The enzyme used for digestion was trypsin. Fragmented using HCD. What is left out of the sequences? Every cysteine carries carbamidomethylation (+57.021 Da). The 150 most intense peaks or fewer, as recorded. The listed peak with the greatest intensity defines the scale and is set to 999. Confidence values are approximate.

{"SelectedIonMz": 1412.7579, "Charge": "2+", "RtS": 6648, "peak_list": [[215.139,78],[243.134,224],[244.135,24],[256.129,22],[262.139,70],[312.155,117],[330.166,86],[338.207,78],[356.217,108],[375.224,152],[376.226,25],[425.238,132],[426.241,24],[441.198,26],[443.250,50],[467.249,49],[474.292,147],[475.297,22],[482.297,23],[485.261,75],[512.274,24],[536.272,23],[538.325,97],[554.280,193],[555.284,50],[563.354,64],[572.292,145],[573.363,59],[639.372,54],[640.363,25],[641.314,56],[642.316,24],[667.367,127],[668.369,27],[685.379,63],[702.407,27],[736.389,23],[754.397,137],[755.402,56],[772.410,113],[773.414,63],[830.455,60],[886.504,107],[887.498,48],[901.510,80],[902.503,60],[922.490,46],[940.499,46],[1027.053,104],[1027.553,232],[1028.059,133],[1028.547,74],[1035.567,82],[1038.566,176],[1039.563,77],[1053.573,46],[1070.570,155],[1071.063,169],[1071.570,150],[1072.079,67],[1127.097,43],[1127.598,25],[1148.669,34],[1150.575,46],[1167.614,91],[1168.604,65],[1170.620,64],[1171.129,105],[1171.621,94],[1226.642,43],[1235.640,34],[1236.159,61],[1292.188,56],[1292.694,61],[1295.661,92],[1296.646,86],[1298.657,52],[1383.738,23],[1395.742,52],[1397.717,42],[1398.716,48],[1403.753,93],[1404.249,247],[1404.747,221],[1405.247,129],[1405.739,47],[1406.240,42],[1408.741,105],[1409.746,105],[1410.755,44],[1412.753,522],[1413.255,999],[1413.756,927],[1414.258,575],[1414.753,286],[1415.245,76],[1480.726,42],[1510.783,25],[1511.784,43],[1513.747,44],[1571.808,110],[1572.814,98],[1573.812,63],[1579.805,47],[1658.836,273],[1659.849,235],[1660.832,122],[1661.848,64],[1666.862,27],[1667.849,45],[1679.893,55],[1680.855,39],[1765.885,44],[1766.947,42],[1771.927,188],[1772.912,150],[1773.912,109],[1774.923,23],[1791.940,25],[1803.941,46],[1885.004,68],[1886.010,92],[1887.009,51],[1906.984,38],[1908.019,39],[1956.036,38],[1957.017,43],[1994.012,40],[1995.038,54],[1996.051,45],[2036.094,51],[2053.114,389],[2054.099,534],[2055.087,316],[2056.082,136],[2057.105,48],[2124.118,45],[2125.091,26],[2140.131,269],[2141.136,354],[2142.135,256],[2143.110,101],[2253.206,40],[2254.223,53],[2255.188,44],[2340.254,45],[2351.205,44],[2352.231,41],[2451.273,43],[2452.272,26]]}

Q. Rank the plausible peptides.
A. ELLESISPALLSYLQEHAQEVVLDK
Certainty: 99%
Lower-ranked matches: none close

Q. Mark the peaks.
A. 215.139 [a2], 243.134 [b2], 244.135 [b2 isotope], 256.129 [SPA internal], 262.139 [y2], 312.155 [LES-H2O internal], 330.166 [LES internal], 338.207 [b3-H2O], 356.217 [b3], 375.224 [y3], 376.226 [y3 isotope], 443.250 [LLES internal], 467.249 [b4-H2O], 474.292 [y4], 475.297 [y4 isotope], 482.297 [PALLS internal], 485.261 [b4], 554.280 [b5-H2O], 555.284 [b5-H2O isotope], 572.292 [b5], 573.363 [y5], 667.367 [b6-H2O], 668.369 [b6-H2O isotope], 685.379 [b6], 702.407 [y6], 754.397 [b7-H2O], 755.402 [b7-H2O isotope], 772.410 [b7], 773.414 [b7 isotope], 830.455 [y7], 901.510 [y8], 922.490 [b9-H2O], 940.499 [b9], 1027.053 [y18++], 1027.553 [y18++ isotope], 1028.059 [y18++ 2nd isotope], 1035.567 [b10-H2O], 1038.566 [y9], 1039.563 [y9 isotope], 1053.573 [b10], 1070.570 [y19++], 1071.063 [y19++ isotope], 1071.570 [y19++ 2nd isotope], 1072.079 [y19++ 3rd isotope], 1127.097 [y20++], 1127.598 [y20++ isotope], 1148.669 [b11-H2O], 1150.575 [y10-NH3], 1167.614 [y10], 1170.620 [y21++], 1171.129 [y21++ isotope], 1171.621 [y21++ 2nd isotope], 1226.642 [y22-NH3++], 1295.661 [y11], 1403.753 [parent-H2O++], 1404.249 [parent-NH3++], 1404.747 [parent-NH3++ isotope], 1405.247 [parent-NH3++ 2nd isotope], 1405.739 [parent-NH3++ 3rd isotope], 1408.741 [y12], 1409.746 [y12 isotope], 1410.755 [y12 2nd isotope], 1412.753 [parent++], 1413.255 [parent++ isotope], 1413.756 [parent++ 2nd isotope], 1414.258 [parent++ 3rd isotope], 1571.808 [y13], 1572.814 [y13 isotope], 1573.812 [y13 2nd isotope], 1658.836 [y14], 1659.849 [y14 isotope], 1771.927 [y15], 1885.004 [y16], 1886.010 [y16 isotope], 1887.009 [y16 2nd isotope], 1906.984 [b17-NH3], 1956.036 [y17], 1995.038 [b18], 1996.051 [b18 isotope], 2036.094 [y18-NH3], 2053.114 [y18], 2140.131 [y19], 2141.136 [y19 isotope], 2142.135 [y19 2nd isotope], 2253.206 [y20], 2254.223 [y20 isotope], 2340.254 [y21], 2351.205 [b21], 2451.273 [y22-H2O], 2452.272 [y22-H2O isotope]

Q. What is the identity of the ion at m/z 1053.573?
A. What appears at m/z 1053.573 is b10, namely the first 10 residues (ELLESISPAL), charge 1+.

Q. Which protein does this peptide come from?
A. Pumilio homolog 3 (PUM3, Q15397), residues 481 to 505.

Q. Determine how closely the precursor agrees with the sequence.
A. The mass error is +3.8 ppm, as the calculated m/z is 1412.7526.

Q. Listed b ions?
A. b2, b3, b4, b5, b6, b7, b9, b10, b18 and b21.